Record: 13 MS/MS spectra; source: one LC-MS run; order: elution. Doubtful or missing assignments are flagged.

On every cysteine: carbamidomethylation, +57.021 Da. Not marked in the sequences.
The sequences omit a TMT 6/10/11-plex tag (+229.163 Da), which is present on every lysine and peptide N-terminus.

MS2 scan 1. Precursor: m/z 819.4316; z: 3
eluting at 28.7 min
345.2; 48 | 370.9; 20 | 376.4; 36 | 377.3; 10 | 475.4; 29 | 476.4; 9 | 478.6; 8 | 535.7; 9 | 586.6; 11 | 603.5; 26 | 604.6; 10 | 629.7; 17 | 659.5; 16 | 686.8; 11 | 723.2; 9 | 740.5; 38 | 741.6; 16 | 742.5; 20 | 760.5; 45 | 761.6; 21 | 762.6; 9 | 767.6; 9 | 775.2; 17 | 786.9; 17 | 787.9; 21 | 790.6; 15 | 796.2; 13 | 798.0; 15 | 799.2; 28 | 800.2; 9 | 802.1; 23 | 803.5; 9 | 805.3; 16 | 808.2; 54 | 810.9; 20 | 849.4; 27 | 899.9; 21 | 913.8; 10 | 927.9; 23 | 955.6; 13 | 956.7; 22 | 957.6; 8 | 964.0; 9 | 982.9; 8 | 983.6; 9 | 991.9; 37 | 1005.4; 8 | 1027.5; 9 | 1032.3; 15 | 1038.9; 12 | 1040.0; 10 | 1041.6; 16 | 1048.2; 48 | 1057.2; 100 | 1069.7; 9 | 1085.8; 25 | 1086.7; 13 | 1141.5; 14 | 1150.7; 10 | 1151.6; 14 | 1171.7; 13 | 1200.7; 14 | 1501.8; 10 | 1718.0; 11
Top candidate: N(deam)SVQTPVENSTNSQHQVK
Estimated probability: 35%
Alternative assignments: NSVQ(deam)TPVENSTNSQHQVK - 35%; NSVQTPVENSTNSQ(deam)HQVK - 15%; NSVQTPVENSTN(deam)SQHQVK - 5%
Assignments (first sequence): 345.2 (b1), 370.9 (y4(2+)), 376.4 (y1), 377.3 (y1 13C), 475.4 (y2), 476.4 (y2 13C), 478.6 (y6(2+)), 535.7 (y7(2+)), 603.5 (y3), 604.6 (y3 13C), 629.7 (y9(2+)), 659.5 (b4), 686.8 (y10(2+)), 740.5 (y4), 741.6 (y4 13C), 760.5 (b5), 761.6 (b5 13C), 849.4 (y13(2+)), 899.9 (y14(2+)), 927.9 (b15(2+)), 955.6 (y6), 956.7 (b7), 957.6 (b7 13C), 964.0 (y15(2+)), 991.9 (b16(2+)), 1032.3 (b17-H2O(2+)), 1069.7 (y7), 1085.8 (b8), 1086.7 (b8 13C), 1501.8 (b12)

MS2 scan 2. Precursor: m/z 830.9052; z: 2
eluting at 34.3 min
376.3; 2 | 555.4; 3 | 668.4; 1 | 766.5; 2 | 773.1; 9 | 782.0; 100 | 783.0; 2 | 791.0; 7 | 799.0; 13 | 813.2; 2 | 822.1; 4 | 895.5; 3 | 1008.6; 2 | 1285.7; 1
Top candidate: QQS(ph)LETCEK
Estimated probability: 85%
Assignments: 376.3 (y1), 555.4 (b3-H3PO4), 668.4 (b4-H3PO4), 782.0 (precursor-H3PO4(2+)), 822.1 (precursor-H2O(2+)), 1008.6 (y6)

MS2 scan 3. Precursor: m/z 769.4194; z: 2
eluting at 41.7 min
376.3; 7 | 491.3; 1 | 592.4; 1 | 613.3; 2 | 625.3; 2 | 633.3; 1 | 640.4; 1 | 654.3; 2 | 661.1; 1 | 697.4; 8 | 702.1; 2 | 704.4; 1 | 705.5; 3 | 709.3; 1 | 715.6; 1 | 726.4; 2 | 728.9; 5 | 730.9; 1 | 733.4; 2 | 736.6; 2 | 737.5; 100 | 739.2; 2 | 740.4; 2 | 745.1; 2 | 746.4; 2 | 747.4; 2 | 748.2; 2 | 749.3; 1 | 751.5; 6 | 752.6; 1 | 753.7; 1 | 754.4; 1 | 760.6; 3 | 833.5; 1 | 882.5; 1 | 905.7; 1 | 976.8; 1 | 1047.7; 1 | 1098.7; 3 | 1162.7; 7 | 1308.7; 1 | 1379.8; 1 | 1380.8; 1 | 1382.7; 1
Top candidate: AM(ox)NAAEITDK
Estimated probability: 90%
Assignments: 376.3 (y1), 592.4 (y3), 705.5 (y4), 760.6 (precursor-H2O(2+)), 833.5 (b6), 1162.7 (b9)

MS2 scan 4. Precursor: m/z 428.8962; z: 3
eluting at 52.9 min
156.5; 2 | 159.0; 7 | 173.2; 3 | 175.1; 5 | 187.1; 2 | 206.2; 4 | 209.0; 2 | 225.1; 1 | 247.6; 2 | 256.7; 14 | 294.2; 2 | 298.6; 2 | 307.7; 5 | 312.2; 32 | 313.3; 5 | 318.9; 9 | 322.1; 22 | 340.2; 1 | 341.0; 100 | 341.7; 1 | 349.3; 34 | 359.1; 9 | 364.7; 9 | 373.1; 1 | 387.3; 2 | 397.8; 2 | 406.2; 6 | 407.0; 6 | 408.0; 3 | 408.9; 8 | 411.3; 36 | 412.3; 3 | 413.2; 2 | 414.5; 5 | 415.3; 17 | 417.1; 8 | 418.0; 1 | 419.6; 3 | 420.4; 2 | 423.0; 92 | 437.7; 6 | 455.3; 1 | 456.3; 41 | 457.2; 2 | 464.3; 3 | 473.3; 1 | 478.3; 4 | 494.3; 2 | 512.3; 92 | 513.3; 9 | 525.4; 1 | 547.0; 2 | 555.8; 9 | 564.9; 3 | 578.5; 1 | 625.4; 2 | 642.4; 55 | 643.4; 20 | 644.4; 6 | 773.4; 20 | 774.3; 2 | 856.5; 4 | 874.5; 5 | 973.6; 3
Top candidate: PEWMTVHR
Estimated probability: 99%
Assignments: 159.0 (Imm-W), 175.1 (y1), 206.2 (y3(2+)), 256.7 (y4(2+)), 312.2 (y2), 322.1 (y5(2+)), 406.2 (y6-H2O(2+)), 411.3 (y3), 412.3 (y3 13C), 415.3 (y6(2+)), 423.0 (precursor-H2O(3+)), 437.7 (b5(2+)), 456.3 (b2), 457.2 (b2 13C), 478.3 (b6-H2O(2+)), 494.3 (y4-H2O), 512.3 (y4), 513.3 (y4 13C), 555.8 (b7(2+)), 642.4 (b3), 773.4 (b4), 774.3 (b4 13C), 856.5 (b5-H2O), 874.5 (b5), 973.6 (b6)

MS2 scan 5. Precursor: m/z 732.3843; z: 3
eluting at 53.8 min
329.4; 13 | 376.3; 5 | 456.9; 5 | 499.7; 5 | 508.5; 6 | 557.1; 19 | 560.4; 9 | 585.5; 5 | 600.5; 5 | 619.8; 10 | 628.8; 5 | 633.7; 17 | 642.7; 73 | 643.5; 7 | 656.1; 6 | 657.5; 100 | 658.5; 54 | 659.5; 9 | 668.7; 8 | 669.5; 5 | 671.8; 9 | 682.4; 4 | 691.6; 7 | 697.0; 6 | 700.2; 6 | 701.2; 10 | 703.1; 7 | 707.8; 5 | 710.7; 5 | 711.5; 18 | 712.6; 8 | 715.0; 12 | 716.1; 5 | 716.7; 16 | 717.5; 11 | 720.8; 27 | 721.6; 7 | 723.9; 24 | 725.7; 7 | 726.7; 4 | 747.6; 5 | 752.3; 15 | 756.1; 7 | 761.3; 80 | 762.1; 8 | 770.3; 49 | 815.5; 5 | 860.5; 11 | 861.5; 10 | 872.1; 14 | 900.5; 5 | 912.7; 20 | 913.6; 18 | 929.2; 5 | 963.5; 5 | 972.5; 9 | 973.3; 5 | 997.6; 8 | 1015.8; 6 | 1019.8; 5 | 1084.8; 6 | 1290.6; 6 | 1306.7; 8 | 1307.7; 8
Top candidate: DLSISDHN(deam)GNPSAPPSK
Estimated probability: 90%
Alternative assignments: DLSISDHNGN(deam)PSAPPSK - 5%
Assignments (first sequence): 329.4 (y4(2+)), 376.3 (y1), 456.9 (y7(2+)), 557.1 (b8(2+)), 560.4 (y3), 585.5 (b9(2+)), 642.7 (b10(2+)), 657.5 (y4), 711.5 (y5-NH3), 712.6 (y5-NH3 13C), 717.5 (a5 or y12-NH3(2+)), 770.3 (b13(2+)), 815.5 (y6), 860.5 (b6), 912.7 (y7), 997.6 (b7)

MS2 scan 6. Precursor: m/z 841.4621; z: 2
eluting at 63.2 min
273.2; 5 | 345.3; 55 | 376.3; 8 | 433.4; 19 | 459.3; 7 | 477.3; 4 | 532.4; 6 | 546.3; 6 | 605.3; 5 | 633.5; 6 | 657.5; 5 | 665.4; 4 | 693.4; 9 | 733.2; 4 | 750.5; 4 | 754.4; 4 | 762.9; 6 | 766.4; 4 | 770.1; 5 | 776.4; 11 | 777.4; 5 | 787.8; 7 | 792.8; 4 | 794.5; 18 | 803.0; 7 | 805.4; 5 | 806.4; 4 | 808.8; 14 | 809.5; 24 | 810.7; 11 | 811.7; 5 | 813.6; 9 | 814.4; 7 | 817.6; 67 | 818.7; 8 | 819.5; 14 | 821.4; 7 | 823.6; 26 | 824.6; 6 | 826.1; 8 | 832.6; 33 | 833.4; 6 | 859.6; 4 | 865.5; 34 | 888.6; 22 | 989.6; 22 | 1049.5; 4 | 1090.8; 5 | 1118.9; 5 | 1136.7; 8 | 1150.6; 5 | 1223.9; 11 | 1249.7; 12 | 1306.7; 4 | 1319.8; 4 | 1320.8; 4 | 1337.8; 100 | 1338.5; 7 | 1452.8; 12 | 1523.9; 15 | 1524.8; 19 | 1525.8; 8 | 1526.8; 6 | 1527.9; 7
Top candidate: N(deam)NSFTAPSTVGK
Estimated probability: 85%
Alternative assignments: NN(deam)SFTAPSTVGK - 10%
Assignments (first sequence): 345.3 (b1), 376.3 (y1), 433.4 (y2), 459.3 (b2), 532.4 (y3), 546.3 (b3), 633.5 (y4), 665.4 (a4), 693.4 (b4), 776.4 (b5-H2O), 794.5 (b5), 817.6 (y6), 818.7 (y6 13C), 832.6 (precursor-H2O(2+)), 865.5 (b6), 888.6 (y7), 989.6 (y8), 1049.5 (b8), 1136.7 (y9), 1150.6 (b9), 1223.9 (y10), 1249.7 (b10), 1306.7 (b11), 1319.8 (y11-H2O), 1337.8 (y11)

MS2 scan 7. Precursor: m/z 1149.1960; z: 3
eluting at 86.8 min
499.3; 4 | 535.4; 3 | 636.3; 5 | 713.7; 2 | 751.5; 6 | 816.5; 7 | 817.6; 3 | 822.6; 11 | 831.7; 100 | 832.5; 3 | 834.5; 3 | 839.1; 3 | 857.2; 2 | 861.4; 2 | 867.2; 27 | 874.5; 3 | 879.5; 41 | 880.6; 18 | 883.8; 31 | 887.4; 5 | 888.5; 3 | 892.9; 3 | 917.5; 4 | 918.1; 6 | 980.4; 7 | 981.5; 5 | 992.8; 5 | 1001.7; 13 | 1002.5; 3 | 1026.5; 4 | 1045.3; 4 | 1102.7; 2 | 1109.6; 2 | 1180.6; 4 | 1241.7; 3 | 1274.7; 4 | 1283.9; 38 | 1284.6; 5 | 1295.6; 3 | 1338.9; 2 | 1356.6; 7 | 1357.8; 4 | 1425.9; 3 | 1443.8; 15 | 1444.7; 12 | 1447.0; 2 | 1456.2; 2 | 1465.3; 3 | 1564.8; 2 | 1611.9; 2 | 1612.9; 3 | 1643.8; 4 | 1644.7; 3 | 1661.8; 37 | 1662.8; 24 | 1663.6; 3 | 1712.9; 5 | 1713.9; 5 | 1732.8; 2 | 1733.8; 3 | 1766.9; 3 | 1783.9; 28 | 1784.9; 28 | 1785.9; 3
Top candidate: GPDGPPEPPPADSPATAPGPDDAEGTADTSLCR at M+1
Estimated probability: 99%
Assignments: 499.3 (b3), 535.4 (y4), 636.3 (y5), 751.5 (y6), 822.6 (y7), 831.7 (y16(2+)), 857.2 (b16(2+)), 867.2 (y17(2+)), 879.5 (b7), 880.6 (b7 13C), 883.8 (b17-H2O(2+)), 917.5 (y18(2+)), 980.4 (y9), 981.5 (y9 13C), 1001.7 (y20(2+)), 1045.3 (y21(2+)), 1102.7 (y22(2+)), 1109.6 (y10), 1180.6 (y11), 1241.7 (b11), 1283.9 (y26(2+)), 1295.6 (y12), 1356.6 (b12), 1357.8 (b12 13C), 1443.8 (b13), 1444.7 (b13 13C), 1564.8 (y15), 1611.9 (b15), 1661.8 (y16), 1662.8 (y16 13C), 1712.9 (b16), 1713.9 (b16 13C), 1732.8 (y17), 1783.9 (b17), 1784.9 (b17 13C)

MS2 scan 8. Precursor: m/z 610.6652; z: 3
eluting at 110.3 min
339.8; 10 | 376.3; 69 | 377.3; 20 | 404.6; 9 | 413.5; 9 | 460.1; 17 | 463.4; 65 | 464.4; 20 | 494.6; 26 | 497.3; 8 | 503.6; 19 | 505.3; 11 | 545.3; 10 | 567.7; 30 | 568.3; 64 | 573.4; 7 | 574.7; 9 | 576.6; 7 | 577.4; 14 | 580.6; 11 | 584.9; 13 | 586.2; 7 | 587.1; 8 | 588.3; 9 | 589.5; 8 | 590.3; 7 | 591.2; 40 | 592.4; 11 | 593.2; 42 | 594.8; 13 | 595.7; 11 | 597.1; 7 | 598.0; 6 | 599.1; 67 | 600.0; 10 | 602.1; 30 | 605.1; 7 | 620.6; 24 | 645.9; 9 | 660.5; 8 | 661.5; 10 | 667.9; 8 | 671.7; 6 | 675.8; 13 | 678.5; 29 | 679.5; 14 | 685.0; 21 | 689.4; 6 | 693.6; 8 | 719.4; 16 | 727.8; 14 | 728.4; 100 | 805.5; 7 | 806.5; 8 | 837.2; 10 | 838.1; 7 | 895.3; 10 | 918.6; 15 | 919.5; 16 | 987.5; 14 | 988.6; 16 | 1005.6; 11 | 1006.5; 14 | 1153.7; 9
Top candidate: FQNAN(deam)LSFSQSK
Estimated probability: 55%
Alternative assignments: FQN(deam)ANLSFSQSK - 40%
Assignments (first sequence): 339.8 (y4(2+)), 376.3 (y1), 413.5 (y5(2+)), 460.1 (b6(2+)), 463.4 (y2), 464.4 (y2 13C), 503.6 (b7(2+)), 505.3 (b2), 573.4 (y3-H2O), 620.6 (b9(2+)), 660.5 (y4-H2O), 678.5 (y4), 679.5 (y4 13C), 727.8 (y11(2+) or b11(2+)), 805.5 (b5), 918.6 (b6), 987.5 (b7-H2O), 1005.6 (b7)

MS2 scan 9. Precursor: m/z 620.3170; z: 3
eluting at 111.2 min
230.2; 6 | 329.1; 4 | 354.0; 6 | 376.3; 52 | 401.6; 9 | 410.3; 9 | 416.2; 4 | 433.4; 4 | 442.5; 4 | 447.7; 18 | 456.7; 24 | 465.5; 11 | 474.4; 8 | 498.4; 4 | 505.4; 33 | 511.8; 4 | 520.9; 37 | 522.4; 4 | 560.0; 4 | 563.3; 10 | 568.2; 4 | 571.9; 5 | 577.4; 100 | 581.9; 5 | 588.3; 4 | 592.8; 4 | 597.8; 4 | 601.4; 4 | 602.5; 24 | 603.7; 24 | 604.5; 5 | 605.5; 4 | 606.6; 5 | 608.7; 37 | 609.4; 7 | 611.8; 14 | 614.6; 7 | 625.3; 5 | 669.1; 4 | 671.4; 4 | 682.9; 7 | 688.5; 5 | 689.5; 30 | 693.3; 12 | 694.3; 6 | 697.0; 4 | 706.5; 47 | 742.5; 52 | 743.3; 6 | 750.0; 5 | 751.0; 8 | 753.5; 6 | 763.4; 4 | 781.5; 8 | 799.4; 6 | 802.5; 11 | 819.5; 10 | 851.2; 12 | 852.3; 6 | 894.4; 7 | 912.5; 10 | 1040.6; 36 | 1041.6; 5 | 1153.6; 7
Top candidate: unassigned

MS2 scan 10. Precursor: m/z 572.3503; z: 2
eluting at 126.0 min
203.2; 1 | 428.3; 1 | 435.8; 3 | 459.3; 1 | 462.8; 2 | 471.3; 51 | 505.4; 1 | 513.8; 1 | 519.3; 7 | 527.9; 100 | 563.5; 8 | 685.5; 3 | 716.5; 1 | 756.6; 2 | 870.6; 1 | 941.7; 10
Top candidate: VVTGVANALA
Estimated probability: 90%
Assignments: 203.2 (y2), 428.3 (b2), 563.5 (precursor-H2O(2+)), 685.5 (b5), 756.6 (b6), 870.6 (b7), 941.7 (b8)

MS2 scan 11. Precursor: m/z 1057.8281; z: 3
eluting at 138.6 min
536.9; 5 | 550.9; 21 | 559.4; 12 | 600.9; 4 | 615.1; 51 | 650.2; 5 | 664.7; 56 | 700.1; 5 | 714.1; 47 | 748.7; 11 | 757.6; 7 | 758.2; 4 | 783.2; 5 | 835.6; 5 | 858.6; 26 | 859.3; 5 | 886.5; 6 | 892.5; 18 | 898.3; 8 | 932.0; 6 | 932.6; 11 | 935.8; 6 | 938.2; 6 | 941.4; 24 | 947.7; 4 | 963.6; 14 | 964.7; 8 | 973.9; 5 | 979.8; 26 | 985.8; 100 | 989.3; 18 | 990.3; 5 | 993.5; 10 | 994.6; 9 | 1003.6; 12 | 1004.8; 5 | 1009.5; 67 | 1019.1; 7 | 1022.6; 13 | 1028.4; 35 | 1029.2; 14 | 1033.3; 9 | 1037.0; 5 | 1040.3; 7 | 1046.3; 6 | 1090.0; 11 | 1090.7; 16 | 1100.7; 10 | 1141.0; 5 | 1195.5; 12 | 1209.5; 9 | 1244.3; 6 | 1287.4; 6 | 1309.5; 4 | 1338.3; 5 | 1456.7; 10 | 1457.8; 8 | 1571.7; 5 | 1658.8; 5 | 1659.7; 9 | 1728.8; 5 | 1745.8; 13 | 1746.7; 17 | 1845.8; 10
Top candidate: GILGYTEHQVVSSDFNSDTHSSTFDAGA
Estimated probability: 90%
Assignments: 550.9 (b8(2+)), 615.1 (b9(2+)), 664.7 (b10(2+)), 714.1 (b11(2+)), 757.6 (b12(2+)), 858.6 (b14(2+)), 892.5 (y9), 932.0 (b15(2+)), 963.6 (b7), 964.7 (b7 13C), 985.8 (b25(3+)), 989.3 (b16(2+)), 993.5 (y10), 1009.5 (b26(3+)), 1028.4 (b27(3+)), 1090.0 (b18(2+)), 1100.7 (b8), 1195.5 (y12), 1209.5 (b20(2+)), 1309.5 (y13), 1456.7 (y14), 1457.8 (y14 13C), 1571.7 (y15), 1658.8 (y16), 1728.8 (y17-NH3), 1745.8 (y17), 1746.7 (y17 13C)

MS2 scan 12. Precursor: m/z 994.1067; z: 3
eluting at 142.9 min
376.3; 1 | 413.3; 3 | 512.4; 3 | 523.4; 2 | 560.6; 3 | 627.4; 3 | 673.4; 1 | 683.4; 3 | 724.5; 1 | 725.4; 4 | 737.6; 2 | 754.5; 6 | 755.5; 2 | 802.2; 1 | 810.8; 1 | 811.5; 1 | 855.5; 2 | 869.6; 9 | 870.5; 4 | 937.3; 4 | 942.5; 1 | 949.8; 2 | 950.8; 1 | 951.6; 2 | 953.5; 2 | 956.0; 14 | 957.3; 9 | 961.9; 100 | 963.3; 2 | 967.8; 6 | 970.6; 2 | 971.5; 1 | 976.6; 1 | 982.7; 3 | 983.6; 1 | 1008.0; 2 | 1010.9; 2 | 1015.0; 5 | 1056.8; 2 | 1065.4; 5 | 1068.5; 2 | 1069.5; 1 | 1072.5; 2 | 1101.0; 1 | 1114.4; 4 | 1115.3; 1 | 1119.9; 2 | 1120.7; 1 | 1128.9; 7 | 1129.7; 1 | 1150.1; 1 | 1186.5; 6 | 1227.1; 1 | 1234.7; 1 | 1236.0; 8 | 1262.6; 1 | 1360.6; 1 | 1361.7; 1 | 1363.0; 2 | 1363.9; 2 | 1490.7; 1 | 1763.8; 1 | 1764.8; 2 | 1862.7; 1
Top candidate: NS(ph)VDLDDYEEEQDHLDACFK
Estimated probability: 95%
Assignments: 413.3 (b2-H3PO4), 512.4 (b3-H3PO4), 560.6 (y7(2+)), 627.4 (b4-H3PO4), 683.4 (y3), 725.4 (b4), 754.5 (y4), 755.5 (y4 13C), 869.6 (y5), 870.5 (y5 13C), 953.5 (b6), 957.3 (y13(2+)), 961.9 (precursor-H3PO4(3+)), 970.6 (b7-H3PO4), 971.5 (b7-H3PO4 13C), 982.7 (y6), 983.6 (y6 13C), 1056.8 (b15(2+)), 1065.4 (b16-H3PO4(2+)), 1068.5 (b7), 1069.5 (b7 13C), 1114.4 (b16(2+)), 1128.9 (y16(2+)), 1236.0 (y18(2+)), 1763.8 (b13-H3PO4)

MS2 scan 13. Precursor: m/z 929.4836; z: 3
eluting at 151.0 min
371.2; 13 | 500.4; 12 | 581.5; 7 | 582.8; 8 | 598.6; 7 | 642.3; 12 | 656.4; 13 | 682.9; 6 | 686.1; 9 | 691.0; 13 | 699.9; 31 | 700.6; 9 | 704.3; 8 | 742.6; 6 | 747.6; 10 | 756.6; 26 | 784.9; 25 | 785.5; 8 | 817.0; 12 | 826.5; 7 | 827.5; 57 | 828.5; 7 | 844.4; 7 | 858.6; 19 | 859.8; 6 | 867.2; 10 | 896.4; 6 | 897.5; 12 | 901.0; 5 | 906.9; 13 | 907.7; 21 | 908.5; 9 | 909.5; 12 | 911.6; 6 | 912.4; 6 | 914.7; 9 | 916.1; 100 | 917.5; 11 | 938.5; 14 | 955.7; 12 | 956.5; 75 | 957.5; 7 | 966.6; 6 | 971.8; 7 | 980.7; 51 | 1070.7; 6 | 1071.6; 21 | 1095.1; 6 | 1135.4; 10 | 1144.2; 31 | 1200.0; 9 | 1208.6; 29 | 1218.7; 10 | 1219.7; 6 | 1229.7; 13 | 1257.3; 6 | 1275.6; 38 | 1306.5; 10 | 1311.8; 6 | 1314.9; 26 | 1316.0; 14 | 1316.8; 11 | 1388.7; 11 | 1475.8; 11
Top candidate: VLRPPGGGSNFSLGFDEPTEQ(deam)PVR
Estimated probability: 99%
Assignments: 371.2 (y3), 500.4 (y4), 581.5 (b3-NH3), 582.8 (b10(2+)), 598.6 (b3), 656.4 (b11(2+)), 686.1 (y12-H2O(2+)), 691.0 (b12-H2O(2+)), 699.9 (b12(2+)), 747.6 (b13-H2O(2+)), 756.6 (b13(2+)), 784.9 (b14(2+)), 827.5 (y7), 828.5 (y7 13C), 858.6 (b15(2+)), 916.1 (b16(2+)), 938.5 (y8-H2O), 956.5 (y8), 957.5 (y8 13C), 971.8 (b17-H2O(2+)), 980.7 (b17(2+)), 1070.7 (b19-H2O(2+)), 1071.6 (y9), 1095.1 (y21(2+)), 1144.2 (b20(2+)), 1208.6 (b21(2+)), 1218.7 (y10), 1219.7 (y10 13C), 1229.7 (y23(2+)), 1257.3 (b22(2+)), 1275.6 (y11), 1311.8 (b11), 1388.7 (y12), 1475.8 (y13)

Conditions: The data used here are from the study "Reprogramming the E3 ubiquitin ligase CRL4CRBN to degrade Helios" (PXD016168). Taxon: Homo sapiens. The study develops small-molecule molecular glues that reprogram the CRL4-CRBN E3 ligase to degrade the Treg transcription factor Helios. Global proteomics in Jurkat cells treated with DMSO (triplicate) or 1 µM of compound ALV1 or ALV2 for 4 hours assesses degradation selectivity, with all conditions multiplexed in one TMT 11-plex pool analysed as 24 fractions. Sample conditions: run type: fraction series; strain: Jurkat; material: cells; health: T-cell acute lymphoblastic leukemia cell line; time: 4 hours; tmt channels: vehicle (DMSO) x3, ALV1 1 µM, ALV2 1 µM; fraction: 21. Digestion: trypsin. Peptides were fragmented with CID and the spectra were recorded on Orbitrap Fusion Lumos. Fragments were measured at unit resolution, so match them within 0.5 m/z.